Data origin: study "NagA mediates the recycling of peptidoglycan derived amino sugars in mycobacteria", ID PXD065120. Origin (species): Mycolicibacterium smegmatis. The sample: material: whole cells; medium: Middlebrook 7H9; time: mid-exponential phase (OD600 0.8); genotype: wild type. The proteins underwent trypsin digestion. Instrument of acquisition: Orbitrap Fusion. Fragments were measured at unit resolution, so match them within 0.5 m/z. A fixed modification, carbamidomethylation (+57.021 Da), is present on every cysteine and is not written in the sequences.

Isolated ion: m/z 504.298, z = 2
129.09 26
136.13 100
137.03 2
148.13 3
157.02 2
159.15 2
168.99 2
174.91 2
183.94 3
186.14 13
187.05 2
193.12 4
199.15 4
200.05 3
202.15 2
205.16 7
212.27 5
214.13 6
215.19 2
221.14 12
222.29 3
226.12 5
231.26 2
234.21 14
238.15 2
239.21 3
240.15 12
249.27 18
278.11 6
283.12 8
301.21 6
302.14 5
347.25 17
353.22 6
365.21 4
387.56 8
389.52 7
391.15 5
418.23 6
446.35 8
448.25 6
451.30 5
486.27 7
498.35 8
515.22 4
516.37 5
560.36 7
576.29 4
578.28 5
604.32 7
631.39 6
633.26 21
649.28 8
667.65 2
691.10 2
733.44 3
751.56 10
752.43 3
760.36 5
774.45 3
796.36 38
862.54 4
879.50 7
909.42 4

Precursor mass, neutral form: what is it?
By the relation M = (m/z − 1.00728) × 2, M is 1006.581 Da.

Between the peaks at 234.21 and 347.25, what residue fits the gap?
gap=113.04; residue=leucine or isoleucine (L/I); residue mass=113.08

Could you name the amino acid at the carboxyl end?
K = lysine.

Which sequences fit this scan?
KQFGVTLSK
Assignment confidence: very high

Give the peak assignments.
129.09 [y1-H2O], 234.21 [y2], 239.21 [b2-H2O], 240.15 [b2-NH3], 347.25 [y3], 448.25 [y4], 560.36 [b5], 604.32 [y6], 733.44 [y7-H2O], 751.56 [y7], 752.43 [y7 isotope], 774.45 [b7], 862.54 [y8-NH3], 879.50 [y8]

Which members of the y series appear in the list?
y2, y3, y4, y6, y7 and y8.

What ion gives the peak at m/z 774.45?
Ion b7 is the peak at m/z 774.45: the first 7 residues (KQFGVTL), charge 1+.